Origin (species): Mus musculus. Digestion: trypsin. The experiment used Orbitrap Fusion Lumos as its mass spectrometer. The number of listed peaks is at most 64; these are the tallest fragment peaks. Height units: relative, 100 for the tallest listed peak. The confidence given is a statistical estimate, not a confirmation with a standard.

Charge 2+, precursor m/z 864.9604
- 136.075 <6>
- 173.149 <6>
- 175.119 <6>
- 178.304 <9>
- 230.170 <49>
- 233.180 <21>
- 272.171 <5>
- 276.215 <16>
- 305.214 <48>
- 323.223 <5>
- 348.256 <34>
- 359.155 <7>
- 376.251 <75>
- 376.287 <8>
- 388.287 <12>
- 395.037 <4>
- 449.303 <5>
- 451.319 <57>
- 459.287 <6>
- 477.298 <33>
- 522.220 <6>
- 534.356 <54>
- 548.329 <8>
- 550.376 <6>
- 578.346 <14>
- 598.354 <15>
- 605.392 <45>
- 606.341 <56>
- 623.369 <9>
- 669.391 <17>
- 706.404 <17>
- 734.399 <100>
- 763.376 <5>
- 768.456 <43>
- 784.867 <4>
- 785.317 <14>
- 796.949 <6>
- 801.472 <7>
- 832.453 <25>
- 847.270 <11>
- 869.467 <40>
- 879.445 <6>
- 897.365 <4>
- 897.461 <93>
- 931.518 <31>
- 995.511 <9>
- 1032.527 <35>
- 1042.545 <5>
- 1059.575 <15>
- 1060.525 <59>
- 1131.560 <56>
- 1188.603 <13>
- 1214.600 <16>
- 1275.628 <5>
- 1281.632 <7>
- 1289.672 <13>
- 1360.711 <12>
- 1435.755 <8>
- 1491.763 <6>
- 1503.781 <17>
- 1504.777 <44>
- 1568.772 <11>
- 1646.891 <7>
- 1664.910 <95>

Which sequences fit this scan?
[TMTpro]-ATEQYYAM[Oxidation]K[TMTpro] [99%]

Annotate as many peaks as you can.
136.075 imm(Y), 305.214 intact tag, 348.256 a1, 359.155 internal TEQ, 376.251 b1, 449.303 a2, 451.319 y1, 459.287 b2-H2O, 477.298 b2, 522.220 internal TEQY, 534.356 y2-CH4SO, 578.346 a3, 598.354 y2, 605.392 y3-CH4SO, 606.341 b3, 669.391 y3, 706.404 a4, 734.399 b4, 768.456 y4-CH4SO, 832.453 y4, 869.467 a5, 879.445 b5-H2O, 897.461 b5, 931.518 y5-CH4SO, 995.511 y5, 1032.527 a6, 1059.575 y6-CH4SO, 1060.525 b6, 1131.560 b7, 1214.600 b8-CH4SO, 1289.672 y8-CH4SO

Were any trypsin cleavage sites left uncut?
No missed cleavages.